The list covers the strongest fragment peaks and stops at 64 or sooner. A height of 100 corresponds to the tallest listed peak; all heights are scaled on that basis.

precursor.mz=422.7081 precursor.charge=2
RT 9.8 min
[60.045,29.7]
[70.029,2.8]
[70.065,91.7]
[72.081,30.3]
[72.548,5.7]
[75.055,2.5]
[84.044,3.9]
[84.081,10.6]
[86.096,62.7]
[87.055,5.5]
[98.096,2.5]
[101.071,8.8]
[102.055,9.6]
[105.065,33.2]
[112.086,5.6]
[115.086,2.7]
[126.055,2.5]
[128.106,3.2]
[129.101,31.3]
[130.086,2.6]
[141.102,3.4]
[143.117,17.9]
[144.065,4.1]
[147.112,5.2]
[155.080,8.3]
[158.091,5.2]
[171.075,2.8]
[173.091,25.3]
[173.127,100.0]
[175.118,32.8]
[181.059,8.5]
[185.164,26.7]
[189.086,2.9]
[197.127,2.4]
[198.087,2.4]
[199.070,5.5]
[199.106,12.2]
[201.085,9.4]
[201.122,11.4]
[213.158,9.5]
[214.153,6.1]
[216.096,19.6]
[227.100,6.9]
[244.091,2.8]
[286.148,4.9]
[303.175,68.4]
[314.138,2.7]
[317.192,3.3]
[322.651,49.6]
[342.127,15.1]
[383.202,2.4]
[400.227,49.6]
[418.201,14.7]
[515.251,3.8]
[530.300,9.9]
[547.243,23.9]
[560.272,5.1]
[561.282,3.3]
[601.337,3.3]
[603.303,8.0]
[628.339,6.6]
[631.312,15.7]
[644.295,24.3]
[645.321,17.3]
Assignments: 175.118 y1 +R; 303.175 y2 +Q; 418.201 y3 +D; 547.243 y4 +E; 644.295 y5 +P; 322.651 y5^2; 201.122 b2 +SL; 158.091 y1-NH3; 286.148 y2-NH3; 314.138 y5-NH3^2; 60.045 a1; 173.127 a2; 199.106 internal PE-CO; 216.096 internal DQ-CO; 227.100 internal PE; 244.091 internal DQ; 342.127 internal PED; 70.065 immonium P; 84.044 immonium E-H2O; 86.096 immonium L/I; 101.071 immonium Q; 102.055 immonium E; 112.086 immonium R-NH3
Candidate sequences:
- SLPEDQR: firm
Modifications: none | Elemental formula: C34H57N11O14 | Monoisotopic mass: 843.4086 Da | Error: -8.3 ppm | Share of listed intensity explained: 60% | Bond coverage: 5 of 6 | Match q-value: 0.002 | Protein's organism: Nitrospira moscoviensis | Precursor neutral mass: 843.402 Da

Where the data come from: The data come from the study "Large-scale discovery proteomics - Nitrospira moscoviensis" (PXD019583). The material is from Nitrospira moscoviensis. Experimental condition: run type: fraction series; strain: M-1; genome: NZ_CP011801.1; material: cells; medium: NOB mineral salts medium with nitrite; setting: membrane bioreactor, steady state; extract: soluble protein fraction, high pH reversed-phase fractionated; fraction: high pH fraction 1. Digest: trypsin. Spectra from Q Exactive.